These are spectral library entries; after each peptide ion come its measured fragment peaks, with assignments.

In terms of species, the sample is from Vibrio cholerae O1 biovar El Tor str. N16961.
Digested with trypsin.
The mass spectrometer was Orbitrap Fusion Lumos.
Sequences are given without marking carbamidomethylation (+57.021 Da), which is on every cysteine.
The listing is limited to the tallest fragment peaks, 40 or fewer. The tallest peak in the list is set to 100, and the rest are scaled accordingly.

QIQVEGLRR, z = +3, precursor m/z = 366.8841
1. 101.071 9% <a1>
2. 110.072 15%
3. 120.081 100%
4. 129.066 10%
5. 129.103 63%
6. 130.087 10%
7. 136.076 33%
8. 143.082 22%
9. 147.113 12%
10. 173.129 8%
11. 175.119 41% <y1>
12. 183.113 12%
13. 187.144 6%
14. 191.085 17%
15. 196.145 19%
16. 197.129 32%
17. 204.134 7%
18. 217.134 9%
19. 219.080 7%
20. 245.129 9%
21. 246.157 8%
22. 248.161 8%
23. 251.168 17% <y4++>
24. 283.144 16%
25. 315.690 8% <y5++>
26. 357.226 22%
27. 360.881 22% <p-H2O+++>
28. 365.222 20% <y6++>
29. 373.223 9%
30. 402.249 13%
31. 420.246 9% <y7-H2O++>
32. 420.739 31% <y7-NH3++>
33. 421.228 26%
34. 429.253 25% <y7++>
35. 484.302 9% <y4-NH3>
36. 492.280 11%
37. 515.330 35%
38. 520.288 41%
39. 584.286 23%
40. 613.341 7% <y5-NH3>
Match confidence: secure

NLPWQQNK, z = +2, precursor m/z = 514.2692
1. 110.072 6%
2. 120.081 7%
3. 129.103 15% <y1-H2O>
4. 130.087 5% <y1-NH3>
5. 136.076 6%
6. 141.103 4%
7. 147.113 9% <y1>
8. 155.118 9%
9. 171.113 3%
10. 175.119 9%
11. 183.113 17%
12. 185.165 3%
13. 187.144 3%
14. 200.140 100% <a2>
15. 228.134 15% <b2>
16. 252.109 3%
17. 256.144 7% <internal PW-CO>
18. 260.197 3%
19. 261.155 3% <y2>
20. 284.140 9% <internal PW>
21. 372.189 6% <y3-NH3>
22. 389.214 6% <y3>
23. 400.706 50% <y6++>
24. 412.199 8% <internal PWQ>
25. 499.260 5% <y4-H2O>
26. 500.249 9% <y4-NH3>
27. 517.274 12% <y4>
28. 540.257 6% <internal PWQQ>
29. 616.344 4%
30. 654.296 3% <internal PWQQN>
31. 655.287 5%
32. 665.350 3%
33. 696.343 4%
34. 703.353 17% <y5>
35. 714.387 3%
36. 715.411 3%
37. 772.430 9%
38. 783.376 8% <y6-NH3>
39. 800.406 82% <y6>
40. 923.480 4%
Match confidence: secure

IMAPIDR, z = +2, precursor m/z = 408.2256
1. 102.055 6%
2. 110.072 100%
3. 120.081 22%
4. 129.103 21%
5. 130.087 8%
6. 136.076 17%
7. 143.118 5%
8. 147.113 11%
9. 158.093 6% <y1-NH3>
10. 169.134 11%
11. 173.129 10%
12. 175.119 35% <y1>
13. 183.113 5%
14. 185.164 5%
15. 187.108 12%
16. 187.144 7%
17. 197.103 6%
18. 197.128 5%
19. 201.123 8%
20. 217.137 12% <a2>
21. 225.099 16%
22. 234.123 4%
23. 235.627 8%
24. 257.161 5%
25. 274.187 5%
26. 333.182 7%
27. 358.209 4%
28. 400.214 11%
29. 470.249 9%
30. 500.285 8% <y4>
31. 522.310 7%
32. 533.295 8%
33. 571.320 15% <y5>
34. 593.341 23%
35. 599.291 7%
36. 646.367 6%
37. 680.374 61%
38. 690.358 20%
39. 702.364 8% <y6>
40. 703.396 15%
Match confidence: probable

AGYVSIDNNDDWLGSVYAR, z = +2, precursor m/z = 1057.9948
1. 110.071 8%
2. 120.080 25%
3. 129.102 11%
4. 136.076 100% <immonium Y>
5. 159.091 14% <immonium W>
6. 175.119 25% <y1>
7. 187.107 10% <internal VS>
8. 197.129 6%
9. 201.124 10% <internal SI>
10. 215.138 9%
11. 235.143 11% <internal YV-CO>
12. 246.156 15% <y2>
13. 263.137 6% <internal YV>
14. 292.129 51% <b3>
15. 311.171 12%
16. 361.151 10%
17. 363.203 16% <a4>
18. 391.199 9% <b4>
19. 409.219 27% <y3>
20. 460.223 9% <b5-H2O>
21. 474.238 8%
22. 508.288 8% <y4>
23. 652.343 64% <y6>
24. 765.422 27% <y7>
25. 782.373 7%
26. 951.502 32% <y8>
27. 1025.541 6%
28. 1037.798 9%
29. 1066.536 27% <y9>
30. 1070.657 7%
31. 1112.580 11%
32. 1181.555 11% <y10>
33. 1295.587 14% <y11>
34. 1355.645 8%
35. 1409.634 22% <y12>
36. 1410.660 10%
37. 1507.660 8% <y13-NH3>
38. 1524.665 43% <y13>
39. 1637.736 15% <y14>
40. 1724.771 22% <y15>
Match confidence: secure